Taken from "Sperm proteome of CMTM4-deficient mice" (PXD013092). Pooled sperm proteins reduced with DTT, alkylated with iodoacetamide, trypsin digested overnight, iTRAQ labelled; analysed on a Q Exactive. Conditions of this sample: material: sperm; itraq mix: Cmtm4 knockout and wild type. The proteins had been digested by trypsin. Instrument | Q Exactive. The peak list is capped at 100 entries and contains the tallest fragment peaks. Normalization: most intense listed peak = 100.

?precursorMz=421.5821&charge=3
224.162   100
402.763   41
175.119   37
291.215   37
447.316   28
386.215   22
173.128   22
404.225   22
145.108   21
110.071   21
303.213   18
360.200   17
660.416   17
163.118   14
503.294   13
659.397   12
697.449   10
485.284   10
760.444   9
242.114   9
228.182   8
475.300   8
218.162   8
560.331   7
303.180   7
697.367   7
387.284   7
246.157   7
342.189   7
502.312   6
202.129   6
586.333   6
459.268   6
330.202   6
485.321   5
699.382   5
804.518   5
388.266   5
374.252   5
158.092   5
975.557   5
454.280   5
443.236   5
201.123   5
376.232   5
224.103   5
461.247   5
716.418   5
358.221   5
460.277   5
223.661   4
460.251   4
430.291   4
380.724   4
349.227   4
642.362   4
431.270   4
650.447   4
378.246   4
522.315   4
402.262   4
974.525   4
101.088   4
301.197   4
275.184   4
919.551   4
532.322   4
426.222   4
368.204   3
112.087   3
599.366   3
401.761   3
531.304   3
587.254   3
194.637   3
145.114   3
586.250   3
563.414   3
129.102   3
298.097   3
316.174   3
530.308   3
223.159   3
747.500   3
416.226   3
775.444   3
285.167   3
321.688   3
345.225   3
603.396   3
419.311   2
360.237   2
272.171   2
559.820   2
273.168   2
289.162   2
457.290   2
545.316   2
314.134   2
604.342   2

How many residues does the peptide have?
9 amino acid residues.

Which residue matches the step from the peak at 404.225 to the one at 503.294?
For a gap of 99.069, the match is valine (V), with residue mass 99.068.

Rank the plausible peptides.
(+144.10)-GTTVTPDK(+144.10)R (near certain)

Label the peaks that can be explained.
112.087 (imm(R-NH3)), 145.108 (cleaved tag), 158.092 (y1-NH3+), 175.119 (y1+), 202.129 (b1+), 224.162 (y2++), 275.184 (a2+), 285.167 (b2-H2O+), 303.180 (b2+), 314.134 (int TPD), 321.688 (y4-NH3++), 330.202 (y4++), 376.232 (a3+), 380.724 (y5++), 386.215 (b3-H2O+), 404.225 (b3+), 430.291 (y2-NH3+), 447.316 (y2+), 475.300 (a4+), 485.284 (b4-H2O+), 503.294 (b4+), 531.304 (y8++), 545.316 (y3-NH3+), 586.333 (b5-H2O+), 604.342 (b5+), 642.362 (y4-NH3+), 659.397 (y4+), 760.444 (y5+)